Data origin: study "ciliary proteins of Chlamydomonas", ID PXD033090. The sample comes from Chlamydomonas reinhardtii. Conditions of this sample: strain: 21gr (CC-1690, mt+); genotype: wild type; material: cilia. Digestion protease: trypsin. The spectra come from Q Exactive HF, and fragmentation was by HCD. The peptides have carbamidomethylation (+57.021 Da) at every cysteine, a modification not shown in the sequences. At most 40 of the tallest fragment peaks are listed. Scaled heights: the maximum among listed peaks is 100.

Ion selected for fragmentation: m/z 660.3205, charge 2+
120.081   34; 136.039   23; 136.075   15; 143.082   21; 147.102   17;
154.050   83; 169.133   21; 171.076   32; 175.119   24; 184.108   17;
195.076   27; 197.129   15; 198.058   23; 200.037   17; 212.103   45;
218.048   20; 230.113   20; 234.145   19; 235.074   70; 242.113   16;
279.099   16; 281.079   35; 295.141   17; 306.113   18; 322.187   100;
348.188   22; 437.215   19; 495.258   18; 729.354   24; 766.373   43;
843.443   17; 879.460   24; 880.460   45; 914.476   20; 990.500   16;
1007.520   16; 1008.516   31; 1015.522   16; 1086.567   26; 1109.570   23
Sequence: SM[Oxidation]ATALSFFNSK
Confidence: 0.99
Chemical formula: C58H90N14O19S
Monoisotopic mass: 1318.6227 Da
Matched intensity: 23%
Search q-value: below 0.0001
Neutral mass: 1318.626 Da
Order taken from the database: S1-M2, T4-L6, S7-F8, S11-K12
Fragment ions:
* 120.081 = Imm-F
* 171.076 = b2-CH4SO+
* 234.145 = y2+
* 235.074 = b2+
* 242.113 = b3-CH4SO+
* 306.113 = b3+
* 348.188 = y3+
* 495.258 = y4+
* 729.354 = y6+
Apparently also in the isolation window: NPTQITLDDFR, 2+, precursor 660.34. Ions: y1+ 175.119, b2+ 212.103, y2+ 322.187, y3+ 437.215, y6+ 766.373, y7+ 879.460, y8+ 1007.520